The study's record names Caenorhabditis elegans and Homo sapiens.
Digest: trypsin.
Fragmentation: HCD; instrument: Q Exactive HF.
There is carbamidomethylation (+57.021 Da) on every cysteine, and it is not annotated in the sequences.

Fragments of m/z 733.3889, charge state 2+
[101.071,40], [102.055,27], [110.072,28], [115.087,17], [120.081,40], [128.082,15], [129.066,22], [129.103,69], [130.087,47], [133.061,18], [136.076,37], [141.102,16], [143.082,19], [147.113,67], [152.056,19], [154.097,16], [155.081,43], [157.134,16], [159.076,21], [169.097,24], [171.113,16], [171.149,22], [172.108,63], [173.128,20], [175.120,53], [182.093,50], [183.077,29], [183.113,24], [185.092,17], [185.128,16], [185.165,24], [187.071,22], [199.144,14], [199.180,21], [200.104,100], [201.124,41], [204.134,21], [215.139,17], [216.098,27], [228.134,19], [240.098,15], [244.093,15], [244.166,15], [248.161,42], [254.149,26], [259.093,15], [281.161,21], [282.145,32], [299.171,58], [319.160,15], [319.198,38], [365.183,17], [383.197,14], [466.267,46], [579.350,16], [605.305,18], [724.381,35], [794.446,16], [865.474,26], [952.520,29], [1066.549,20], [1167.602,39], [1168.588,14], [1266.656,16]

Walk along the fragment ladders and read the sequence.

With m/z 733.3889 and charge 2+, the precursor has a neutral mass of 1464.763 Da.

The y series goes from the C-terminus, and its starting value is water plus a proton (19.018):
y1 147.113: +128.095 = K
y2 248.161: +101.048 = T
y3 319.198: +71.037 = A
y4 466.267: +147.069 = F
y5 579.350: +113.083 = L/I
y7 794.446: +215.096 = a mass that would fit N + T, or Q + S
y8 865.474: +71.028 = A
y9 952.520: +87.046 = S
y10 1066.549: +114.029 = N
y11 1167.602: +101.053 = T
Gap between the last y ion and the whole peptide (MH+): 298.17 = a gap of unknown composition

From the N-terminus, the b series, with one proton (1.007) as its origin:
b2 200.104: +199.097 = a mass that would fit A + Q
b3 299.171: +99.067 = V

Partial sequence: [199.097]VTNSA[215.096]LFATK. Each L may be isoleucine.

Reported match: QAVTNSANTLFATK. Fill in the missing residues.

QA accounts for the 199.097 gap (calc. 199.096).
NT accounts for the 215.096 gap (calc. 215.091).
Whole peptide: calculated 1464.757 Da, measured 1464.763.

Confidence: 0.99
Identified fragments:
| m/z | ion |
|---|---|
| 200.104 | b2 |
| 129.103 | y1-H2O |
| 147.113 | y1 |
| 172.108 | a2 |
| 299.171 | b3 |
| 182.093 | b2-H2O |
| 130.087 | y1-NH3 |
| 466.267 | y4 |
| 248.161 | y2 |
| 201.124 | VT internal |
| 120.081 | Imm-F |
| 101.071 | a1 |
| 1167.602 | y11 |
| 319.198 | y3 |
| 724.381 | precursor-H2O^2+ |
| 282.145 | b3-NH3 |
| 183.077 | b2-NH3 |
| 952.520 | y9 |
| 216.098 | TN internal |
| 865.474 | y8 |
| 183.113 | VT-H2O internal |
| 159.076 | SA internal |
| 281.161 | b3-H2O |
| 1066.549 | y10 |
| 173.128 | VT-CO internal |
| 215.139 | TL internal |
| 171.113 | AV internal |
| 794.446 | y7 |
| 579.350 | y5 |
| 383.197 | b4-NH3 |